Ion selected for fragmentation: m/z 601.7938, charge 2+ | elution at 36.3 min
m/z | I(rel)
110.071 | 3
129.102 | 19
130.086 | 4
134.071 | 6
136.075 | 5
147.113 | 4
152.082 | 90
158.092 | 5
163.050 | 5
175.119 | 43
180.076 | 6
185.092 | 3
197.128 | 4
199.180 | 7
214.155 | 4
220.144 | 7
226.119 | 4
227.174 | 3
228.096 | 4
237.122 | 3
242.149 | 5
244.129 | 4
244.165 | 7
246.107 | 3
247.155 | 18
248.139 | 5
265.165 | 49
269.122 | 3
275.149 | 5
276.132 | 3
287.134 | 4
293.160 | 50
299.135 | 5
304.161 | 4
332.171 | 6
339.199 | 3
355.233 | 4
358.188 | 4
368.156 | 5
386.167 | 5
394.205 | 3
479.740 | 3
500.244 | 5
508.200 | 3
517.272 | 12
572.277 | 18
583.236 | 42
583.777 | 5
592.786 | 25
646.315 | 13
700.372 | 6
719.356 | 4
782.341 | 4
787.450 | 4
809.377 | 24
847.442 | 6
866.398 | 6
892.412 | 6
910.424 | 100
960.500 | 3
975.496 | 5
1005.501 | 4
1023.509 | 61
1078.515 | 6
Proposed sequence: [Acetyl]-HLTYENVER
Match probability: 99%
Formula: C52H79N15O18; Matched intensity: 66%; Precursor neutral mass: 1201.573 Da; Residues the ladder does not order: N6-V7
Matched peaks: 175.119: y1, 304.161: y2, 517.272: y4, 646.315: y5, 809.377: y6, 910.424: y7, 1023.509: y8, 180.076: b1, 293.160: b2, 394.205: b3, 158.092: y1-NH3, 287.134: y2-NH3, 500.244: y4-NH3, 892.412: y7-H2O, 1005.501: y8-H2O, 275.149: b2-H2O, 782.341: b6-H2O, 152.082: a1, 265.165: a2, 592.786: prec-H2O(2+), 508.200: int TYEN, 110.071: imm H, 136.075: imm Y

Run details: Sample: Homo sapiens. The sample: clinical group: histologically normal; time: adult; material: colon; extract: SDS-PAGE gel protein fractionation; method: gel fractionation, LTQ Orbitrap Elite; fraction: 20. Digested with trypsin. Fragmentation technique: HCD.